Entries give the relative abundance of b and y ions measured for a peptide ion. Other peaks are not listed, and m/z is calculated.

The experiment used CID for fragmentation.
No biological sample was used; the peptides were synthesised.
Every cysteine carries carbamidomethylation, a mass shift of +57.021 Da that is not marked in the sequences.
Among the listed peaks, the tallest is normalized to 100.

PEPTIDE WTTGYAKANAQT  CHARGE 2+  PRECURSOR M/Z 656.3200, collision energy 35
248.124 11 y2
288.134 32 b2
319.161 4 y3
389.182 4 b3
433.204 3 y4
440.222 1 b8^2
446.203 5 b4
462.233 1 y9^2
497.243 4 b9^2
504.241 100 y5
532.762 12 b10^2
563.280 4 y11^2
596.791 91 b11^2
609.267 30 b5
632.336 28 y6
680.304 16 b6
703.373 66 y7
808.399 17 b7
866.437 21 y8
879.436 12 b8
923.458 41 y9
993.479 25 b9
1024.506 96 y10
1064.516 46 b10
1125.553 8 y11
1192.575 4 b11

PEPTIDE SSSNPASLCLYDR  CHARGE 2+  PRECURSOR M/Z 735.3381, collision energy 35
262.103 1 b3
290.146 4 y2
376.146 6 b4
420.208 1 y6^2
453.209 14 y3
473.199 1 b5
499.242 1 y8^2
544.236 7 b6
547.769 22 y9^2
566.293 10 y4
604.790 7 y10^2
631.268 5 b7
648.306 10 y11^2
726.324 100 y5
744.352 3 b8
839.408 23 y6
904.383 3 b9
926.440 27 y7
997.477 8 y8
1017.467 4 b10
1094.530 66 y9
1180.530 3 b11
1208.573 4 y10
1295.557 5 b12
1295.605 5 y11

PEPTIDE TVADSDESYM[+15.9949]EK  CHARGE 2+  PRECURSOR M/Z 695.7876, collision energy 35
201.123 5 b2
272.160 5 b3
276.155 3 y2
387.187 5 b4
423.191 10 y3
474.219 3 b5
502.698 2 y8^2
560.211 1 y9^2
586.254 21 y4
589.246 6 b6
595.730 42 y10^2
645.264 3 y11^2
673.286 25 y5
718.289 5 b7
802.329 13 y6
805.321 3 b8
917.356 17 y7
968.384 3 b9
1004.388 25 y8
1115.420 4 b10
1119.415 27 y9
1190.452 100 y10
1244.462 4 b11
1289.520 1 y11

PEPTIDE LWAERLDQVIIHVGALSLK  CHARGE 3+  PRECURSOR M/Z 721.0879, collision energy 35
260.197 6 y2
266.179 1 y5^2
300.171 10 b2
344.224 1 y7^2
347.229 15 y3
371.208 2 b3
385.221 2 b6^2
412.753 45 y8^2
460.313 6 y4
469.295 17 y9^2
500.250 9 b4
506.764 12 b8^2
525.837 9 y10^2
531.350 11 y5
556.298 49 b9^2
575.371 10 y11^2
588.372 96 y6
612.840 22 b10^2
639.401 20 y12^2
656.352 9 b5
669.382 37 b11^2
687.440 77 y7
737.912 64 b12^2
753.456 5 y14^2
769.436 12 b6
787.446 80 b13^2
815.957 9 b14^2
824.499 100 y8
831.507 7 y15^2
851.475 25 b15^2
884.462 36 b7
908.017 32 b16^2
931.547 62 y17^2
937.583 82 y9
951.533 29 b17^2
1008.075 11 b18^2
1012.521 20 b8
1024.586 18 y18^2
1050.667 23 y10
1111.589 52 b9
1149.735 3 y11
1224.674 40 b10
1277.794 2 y12
1337.758 41 b11
1474.817 1 b12

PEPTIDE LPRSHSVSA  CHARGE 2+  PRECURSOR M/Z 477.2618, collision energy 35
177.087 10 y2
211.144 1 b2
276.155 2 y3
296.172 2 b5^2
339.688 18 b6^2
363.187 2 y4
367.245 3 b3
372.193 1 y7^2
389.222 100 b7^2
420.720 10 y8^2
432.738 72 b8^2
454.277 3 b4
500.246 1 y5
587.278 1 y6
591.336 13 b5
678.368 9 b6
743.379 2 y7
777.437 15 b7
840.432 1 y8
864.469 1 b8

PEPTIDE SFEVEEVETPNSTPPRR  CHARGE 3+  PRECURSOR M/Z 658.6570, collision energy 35
214.640 1 y3^2
235.108 7 b2
263.166 1 y4^2
313.690 1 y5^2
331.220 1 y2
357.206 1 y6^2
364.150 9 b3
414.228 1 y7^2
428.273 1 y3
463.219 14 b4
513.278 16 y9^2
525.326 1 y4
577.799 25 y10^2
592.261 5 b5
626.373 5 y5
627.333 19 y11^2
691.855 27 y12^2
713.405 1 y6
721.304 5 b6
756.376 67 y13^2
805.910 56 y14^2
820.372 5 b7
827.448 1 y7
870.432 100 y15^2
900.426 1 b16^2
924.501 1 y8
943.966 1 y16^2
949.415 4 b8
1025.549 1 y9
1050.463 1 b9
1147.515 1 b10
1348.590 1 b12
1449.638 1 b13

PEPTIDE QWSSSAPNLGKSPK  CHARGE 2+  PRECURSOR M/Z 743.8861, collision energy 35
244.166 10 y2
315.145 9 b2
331.198 18 y3
372.224 1 y7^2
402.177 5 b3
420.751 2 y8^2
456.269 3 y9^2
459.293 2 y4
489.209 1 b4
499.785 5 y10^2
516.314 17 y5
543.301 8 y11^2
576.241 3 b5
586.817 13 y12^2
622.307 2 b12^2
629.398 16 y6
647.278 9 b6
670.833 7 b13^2
679.857 18 y13^2
840.494 100 y8
858.374 1 b8
911.531 26 y9
971.458 2 b9
998.563 19 y10
1028.480 1 b10
1085.595 18 y11
1156.575 5 b11
1172.627 43 y12
1243.607 3 b12
1340.659 1 b13
1358.706 2 y13

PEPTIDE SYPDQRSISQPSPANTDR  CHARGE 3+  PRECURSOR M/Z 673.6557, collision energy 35
196.100 1 y3^2
251.103 3 b2
253.122 1 y4^2
288.640 1 y5^2
290.146 1 y2
337.167 4 y6^2
348.155 1 b3
374.175 1 b6^2
391.194 1 y3
429.209 20 y8^2
463.182 1 b4
474.233 3 b8^2
493.239 3 y9^2
505.237 3 y4
517.749 4 b9^2
536.755 4 y10^2
576.274 1 y5
581.778 21 b10^2
593.297 3 y11^2
630.304 8 b11^2
636.813 5 y12^2
673.326 1 y6
714.863 2 y13^2
722.347 1 b13^2
747.342 1 b6
757.865 2 b14^2
760.358 4 y7
778.892 5 y14^2
814.887 1 b15^2
834.374 1 b7
836.406 4 y15^2
857.411 35 y8
865.411 1 b16^2
884.932 100 y16^2
922.924 3 b17^2
947.458 6 b8
966.464 1 y17^2
985.470 1 y9
1034.490 2 b9
1072.502 3 y10
1162.549 8 b10
1272.618 1 y12
1346.634 1 b12